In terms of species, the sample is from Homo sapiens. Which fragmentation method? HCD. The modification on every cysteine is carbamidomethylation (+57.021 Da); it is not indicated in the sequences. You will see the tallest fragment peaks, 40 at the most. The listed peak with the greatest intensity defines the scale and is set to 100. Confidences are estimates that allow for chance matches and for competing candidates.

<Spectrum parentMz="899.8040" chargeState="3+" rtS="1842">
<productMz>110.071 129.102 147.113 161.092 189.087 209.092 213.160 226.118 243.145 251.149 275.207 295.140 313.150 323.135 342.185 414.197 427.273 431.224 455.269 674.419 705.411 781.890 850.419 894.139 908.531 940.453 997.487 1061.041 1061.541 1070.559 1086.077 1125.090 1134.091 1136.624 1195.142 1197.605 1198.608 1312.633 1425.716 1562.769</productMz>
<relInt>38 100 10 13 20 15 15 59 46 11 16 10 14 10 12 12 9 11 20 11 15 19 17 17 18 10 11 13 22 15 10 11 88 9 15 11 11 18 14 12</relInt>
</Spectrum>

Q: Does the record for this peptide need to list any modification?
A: No, there is none to report.

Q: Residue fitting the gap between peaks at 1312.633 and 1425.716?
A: The gap comes to 113.083. The residue that fits is leucine or isoleucine (L/I), residue mass 113.084.

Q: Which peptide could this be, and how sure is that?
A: TSNKPLMIIHHLDECPHSQALKK
Est. probability: 99%
Lower-ranked matches: -

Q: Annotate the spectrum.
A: 147.113 [y1]; 275.207 [y2]; 674.419 [y6]; 908.531 [y8]; 1197.605 [y10]; 1312.633 [y11]; 1425.716 [y12]; 1562.769 [y13]; 781.890 [y13^2]; 850.419 [y14^2]; 1134.091 [y19^2]; 189.087 [b2]; 431.224 [b4]; 129.102 [y1-H2O]; 1125.090 [y19-H2O^2]; 414.197 [b4-NH3]; 161.092 [a2]; 243.145 [internal-NK]; 251.149 [internal-IH]; 342.185 [internal-PLM]; 455.269 [internal-PLMI]; 705.411 [internal-PLMIIH]; 110.071 [immonium H]; 1198.608 [y10 13C]